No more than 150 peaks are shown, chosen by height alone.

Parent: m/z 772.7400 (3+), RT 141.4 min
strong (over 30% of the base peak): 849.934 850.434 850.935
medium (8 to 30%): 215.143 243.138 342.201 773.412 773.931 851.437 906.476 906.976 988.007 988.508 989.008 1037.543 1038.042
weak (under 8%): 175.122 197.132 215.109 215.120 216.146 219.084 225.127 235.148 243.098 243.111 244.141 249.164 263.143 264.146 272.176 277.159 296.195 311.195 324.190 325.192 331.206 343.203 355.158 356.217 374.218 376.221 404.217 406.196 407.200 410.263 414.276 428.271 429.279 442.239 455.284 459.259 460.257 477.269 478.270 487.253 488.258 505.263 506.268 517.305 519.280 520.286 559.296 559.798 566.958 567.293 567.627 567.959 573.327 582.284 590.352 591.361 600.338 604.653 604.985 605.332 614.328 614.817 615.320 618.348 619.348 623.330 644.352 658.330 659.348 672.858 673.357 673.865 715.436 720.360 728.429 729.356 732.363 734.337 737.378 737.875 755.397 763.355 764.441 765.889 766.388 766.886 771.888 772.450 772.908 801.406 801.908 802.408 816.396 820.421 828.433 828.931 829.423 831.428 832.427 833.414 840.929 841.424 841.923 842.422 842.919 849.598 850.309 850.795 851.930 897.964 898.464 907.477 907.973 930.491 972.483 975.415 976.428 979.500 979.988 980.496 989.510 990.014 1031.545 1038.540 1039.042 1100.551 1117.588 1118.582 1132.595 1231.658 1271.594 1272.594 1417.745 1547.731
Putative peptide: ELVYLPAGEVQPHGVSPDRPR - 0.99
Mass error: -1.8 ppm; Intensity explained: 74%; Cleavages seen: 11 of 20; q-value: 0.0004; Precursor neutral mass: 2315.198 Da
Assigned peaks:
| m/z | ion |
|---|---|
| 324.190 | b3-H2O |
| 325.192 | b3-H2O iso1 |
| 342.201 | b3 |
| 343.203 | b3 iso1 |
| 355.158 | int. PAGE |
| 376.221 | int. LVY |
| 410.263 | y3-H2O |
| 428.271 | y3 |
| 442.239 | y8++ |
| 477.269 | a4 |
| 478.270 | a4 iso1 |
| 487.253 | b4-H2O |
| 488.258 | b4-H2O iso1 |
| 505.263 | b4 |
| 506.268 | b4 iso1 |
| 559.296 | y10++ |
| 559.798 | y10++ iso1 |
| 582.284 | int. PAGEVQ |
| 590.352 | a5 |
| 591.361 | a5 iso1 |
| 600.338 | b5-H2O |
| 618.348 | b5 |
| 619.348 | b5 iso1 |
| 672.858 | y12++ |
| 673.357 | y12++ iso1 |
| 673.865 | y12++ iso2 |
| 737.378 | y13++ |
| 737.875 | y13++ iso1 |
| 765.889 | y14++ |
| 766.388 | y14++ iso1 |
| 766.886 | y14++ iso2 |
| 801.406 | y15++ |
| 801.908 | y15++ iso1 |
| 802.408 | y15++ iso2 |
| 840.929 | y16-H2O++ |
| 841.424 | y16-NH3++ |
| 841.923 | y16-NH3++ iso1 |
| 842.422 | y16-NH3++ iso2 |
| 842.919 | y16-NH3++ iso3 |
| 849.934 | y16++ |
| 850.434 | y16++ iso1 |
| 850.935 | y16++ iso2 |
| 851.437 | y16++ iso3 |
| 897.964 | y17-NH3++ |
| 898.464 | y17-NH3++ iso1 |
| 906.476 | y17++ |
| 906.976 | y17++ iso1 |
| 907.477 | y17++ iso2 |
| 907.973 | y17++ iso3 |
| 979.500 | y18-NH3++ |
| 988.007 | y18++ |
| 988.508 | y18++ iso1 |
| 989.008 | y18++ iso2 |
| 989.510 | y18++ iso3 |
| 1037.543 | y19++ |
| 1038.042 | y19++ iso1 |
| 1038.540 | y19++ iso2 |
| 1039.042 | y19++ iso3 |
| 1100.551 | y10-NH3 |
| 1117.588 | y10 |

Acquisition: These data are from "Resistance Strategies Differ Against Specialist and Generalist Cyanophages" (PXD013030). Recorded for this sample: organism: Synechococcus; treatment: cyanophage infection. Peptides were generated by digestion with trypsin. The peptide ions were fragmented by HCD; the mass spectrometer was Q Exactive.